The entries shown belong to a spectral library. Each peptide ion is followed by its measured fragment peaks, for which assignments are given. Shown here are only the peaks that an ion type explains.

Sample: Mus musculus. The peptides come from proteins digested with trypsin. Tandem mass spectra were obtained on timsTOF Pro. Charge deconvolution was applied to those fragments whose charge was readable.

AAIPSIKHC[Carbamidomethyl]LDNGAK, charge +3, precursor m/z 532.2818
521.752[31] y9++
578.299[100] y10++
617.321[24] y6
621.811[73] y11++
670.334[65] y12++
777.341[26] y7
914.417[62] y8
1042.513[86] y9
Confidence: very high

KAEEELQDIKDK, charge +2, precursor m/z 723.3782
311.174[85] b3-H2O
414.708[84] b7++
503.323[57] y4
700.353[49] b6
943.446[31] b8
1056.512[100] b9
1117.586[46] y9
1184.611[42] b10
1300.647[39] y11-NH3
1317.644[35] y11
Confidence: very high

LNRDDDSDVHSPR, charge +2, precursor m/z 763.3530
499.269[20] b4
584.263[13] b10++
595.330[14] y5
614.290[30] b5
627.780[17] b11++
693.346[14] y6-NH3
729.322[28] b6
754.841[100] precursor-NH3++
931.373[51] b8
1030.454[22] b9
1124.485[15] y10-H2O
1167.510[13] b10
Confidence: very high

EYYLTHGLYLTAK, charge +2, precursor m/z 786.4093
293.106[17] b2
308.172[18] int(HGL)
319.193[14] y3
456.181[13] b3
471.232[27] int(HGLY)
550.315[14] y10-NH3++
558.816[19] y10++
569.253[29] b4
668.818[16] b11-H2O++
721.884[14] y12++
765.448[100] y7
807.362[12] b6
902.503[70] y8
949.475[12] a8
977.464[27] b8
1003.553[80] y9
1116.642[28] y10
Confidence: very high

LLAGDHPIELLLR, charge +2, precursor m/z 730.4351
486.805[10] y8-H2O++
514.365[7] y4
607.316[15] b6
643.410[16] y5
673.892[19] y12++
756.500[18] y6
853.545[100] y7
990.619[11] y8
1233.694[17] y11
1285.731[7] b12
1346.766[8] y12
Confidence: very high